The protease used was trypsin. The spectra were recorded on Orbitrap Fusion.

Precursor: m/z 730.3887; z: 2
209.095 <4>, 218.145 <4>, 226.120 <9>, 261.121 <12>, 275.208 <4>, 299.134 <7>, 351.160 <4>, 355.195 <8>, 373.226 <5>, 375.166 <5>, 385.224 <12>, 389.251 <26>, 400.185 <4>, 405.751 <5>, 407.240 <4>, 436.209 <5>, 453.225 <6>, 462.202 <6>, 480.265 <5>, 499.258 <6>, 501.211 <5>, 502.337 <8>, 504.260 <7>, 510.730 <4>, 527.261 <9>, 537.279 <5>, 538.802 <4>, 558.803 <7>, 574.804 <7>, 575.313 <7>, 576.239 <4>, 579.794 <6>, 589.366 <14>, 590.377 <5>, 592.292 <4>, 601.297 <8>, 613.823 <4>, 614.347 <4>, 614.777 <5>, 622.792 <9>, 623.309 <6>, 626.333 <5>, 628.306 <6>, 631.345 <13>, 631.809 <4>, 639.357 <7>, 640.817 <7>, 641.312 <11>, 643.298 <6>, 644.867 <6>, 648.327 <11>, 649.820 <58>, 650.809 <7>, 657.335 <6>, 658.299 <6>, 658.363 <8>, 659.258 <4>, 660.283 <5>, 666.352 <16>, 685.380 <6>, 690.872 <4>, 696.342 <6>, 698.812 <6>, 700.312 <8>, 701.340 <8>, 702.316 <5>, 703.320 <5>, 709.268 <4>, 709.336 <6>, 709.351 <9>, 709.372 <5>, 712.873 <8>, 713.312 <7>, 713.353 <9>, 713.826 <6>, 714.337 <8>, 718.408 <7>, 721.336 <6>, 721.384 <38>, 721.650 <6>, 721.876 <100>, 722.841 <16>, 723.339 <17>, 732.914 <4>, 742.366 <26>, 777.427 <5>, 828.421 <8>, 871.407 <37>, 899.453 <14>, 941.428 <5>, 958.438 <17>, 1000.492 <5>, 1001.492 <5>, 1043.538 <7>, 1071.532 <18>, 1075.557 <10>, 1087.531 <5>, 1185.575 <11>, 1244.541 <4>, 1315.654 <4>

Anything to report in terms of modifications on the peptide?
No modification to report.

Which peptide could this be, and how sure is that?
RIDEEVESINKK - 0.99

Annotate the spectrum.
y_2+ (275.208); y_3+ (389.251); y_4+ (502.337); y_5+ (589.366); y_6+ (718.408); y_9+ (1075.557); b_3+ (385.224); b_5+ (643.298); b_6+ (742.366); b_7+ (871.407); b_7++ (436.209); b_8+ (958.438); b_9+ (1071.532); b_10+ (1185.575); b_11++ (657.335); b_8-NH3+ (941.428); b_9-H2O++ (527.261); b_11-H2O++ (648.327); a_9+ (1043.538); precursor-H2O++ (721.384); precursor-NH3++ (721.876)